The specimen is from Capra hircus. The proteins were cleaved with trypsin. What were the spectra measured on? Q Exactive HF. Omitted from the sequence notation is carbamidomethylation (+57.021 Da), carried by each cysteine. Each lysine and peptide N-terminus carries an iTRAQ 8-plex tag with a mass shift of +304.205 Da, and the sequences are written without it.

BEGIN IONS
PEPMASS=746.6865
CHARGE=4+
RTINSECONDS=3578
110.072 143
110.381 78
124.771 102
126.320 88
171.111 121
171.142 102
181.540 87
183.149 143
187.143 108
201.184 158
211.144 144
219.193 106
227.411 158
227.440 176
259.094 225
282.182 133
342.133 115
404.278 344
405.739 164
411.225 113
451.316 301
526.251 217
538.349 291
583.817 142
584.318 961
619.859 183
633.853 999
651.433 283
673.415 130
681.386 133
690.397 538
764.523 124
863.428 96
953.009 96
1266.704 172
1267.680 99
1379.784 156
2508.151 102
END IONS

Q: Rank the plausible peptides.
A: VPTAHLEDVLPLAEDITTILSK
Est. probability: 99%

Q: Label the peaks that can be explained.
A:
y1 451.316
y2 538.349
y3 651.433
y4 764.523
b1 404.278
b4 673.415
b5++ 405.739
b8++ 584.318
b9 1266.704
b9++ 633.853
b10 1379.784
b10++ 690.397
b15++ 953.009
b10-H2O++ 681.386
internal-LP-CO 183.149
internal-LP 211.144
internal-PLA 282.182
internal-PLAE 411.225
internal-PLAED 526.251
imm(H) 110.072

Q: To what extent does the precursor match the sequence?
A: The error is +2.2 ppm, given a calculated m/z of 746.6848.

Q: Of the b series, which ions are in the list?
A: b1, b4, b5, b8, b9, b10 and b15.

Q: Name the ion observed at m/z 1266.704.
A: What appears at m/z 1266.704 is b9, namely the first 9 residues (VPTAHLEDV), charge 1+.

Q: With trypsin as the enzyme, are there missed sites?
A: Zero.